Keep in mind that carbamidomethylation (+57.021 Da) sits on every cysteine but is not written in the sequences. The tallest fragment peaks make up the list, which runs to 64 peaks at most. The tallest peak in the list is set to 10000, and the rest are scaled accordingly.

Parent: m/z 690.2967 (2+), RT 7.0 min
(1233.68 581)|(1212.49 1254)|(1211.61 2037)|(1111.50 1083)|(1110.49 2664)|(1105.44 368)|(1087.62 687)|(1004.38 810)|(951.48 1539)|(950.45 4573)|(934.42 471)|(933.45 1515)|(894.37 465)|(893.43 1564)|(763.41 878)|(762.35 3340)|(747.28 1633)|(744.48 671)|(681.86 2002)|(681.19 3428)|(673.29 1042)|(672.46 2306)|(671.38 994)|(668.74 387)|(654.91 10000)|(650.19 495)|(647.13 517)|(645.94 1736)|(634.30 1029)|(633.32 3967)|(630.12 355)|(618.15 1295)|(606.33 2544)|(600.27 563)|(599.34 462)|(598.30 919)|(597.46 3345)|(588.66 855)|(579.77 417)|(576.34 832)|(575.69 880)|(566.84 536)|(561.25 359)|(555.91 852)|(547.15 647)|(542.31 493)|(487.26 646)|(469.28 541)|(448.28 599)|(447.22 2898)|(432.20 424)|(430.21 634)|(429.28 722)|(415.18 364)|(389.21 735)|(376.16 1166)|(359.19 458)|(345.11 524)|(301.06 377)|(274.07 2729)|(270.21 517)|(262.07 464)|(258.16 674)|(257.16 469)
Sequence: APTCGMEGEATQK - secure
Mods: only the fixed ones | Chemical formula: C54H90N16O22S2 | Monoisotopic mass: 1378.5857 Da | Mass error: -5.0 ppm | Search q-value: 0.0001 | Source protein: Metaxin glutathione S-transferase domain-containing protein (Tb10.70.7770, Q38CI9) | Protein's organism: Trypanosoma brucei | Observed mass: 1378.579 Da | Order not shown by the fragments: Q12-K13
Fragment matches: 376.16 [y(3)], 447.22 [y(4)], 576.34 [y(5)], 633.32 [y(6)], 762.35 [y(7)], 893.43 [y(8)], 950.45 [y(9)], 1110.49 [y(10)], 555.91 [y(10)^2], 1211.61 [y(11)], 606.33 [y(11)^2], 654.91 [y(12)^2], 270.21 [b(3)], 487.26 [b(5)], 618.15 [b(6)], 747.28 [b(7)], 1004.38 [b(10)], 1105.44 [b(11)], 257.16 [y(2)-H2O], 258.16 [y(2)-NH3], 359.19 [y(3)-NH3], 429.28 [y(4)-H2O], 744.48 [y(7)-H2O], 597.46 [y(11)-H2O^2], 645.94 [y(12)-H2O^2], 469.28 [b(5)-H2O], 600.27 [b(6)-H2O], 933.45 [b(9) or y(9)-NH3], 681.19 [parent-H2O^2], 448.28 [y(4) 13C], 634.30 [y(6) 13C], 763.41 [y(7) 13C], 894.37 [y(8) 13C], 951.48 [y(9) 13C], 1111.50 [y(10) 13C], 1212.49 [y(11) 13C]

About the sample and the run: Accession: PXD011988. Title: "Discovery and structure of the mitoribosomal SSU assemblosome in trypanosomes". Sample origin: Trypanosoma brucei brucei TREU927. Affinity-purified small subunit assembly intermediate of the Trypanosoma brucei mitochondrial ribosome was analysed by LC-MS/MS to inventory mitoribosomal proteins and maturation factors. The inventory supported a cryo-EM structure. No comparison groups are designed. Recorded for this sample: strain: TREU927; material: affinity-purified mitoribosomal small subunit assembly intermediate. Digest: trypsin. MS/MS acquired on LTQ Orbitrap Elite. Fragment masses are of low resolution, good to about 0.5 m/z.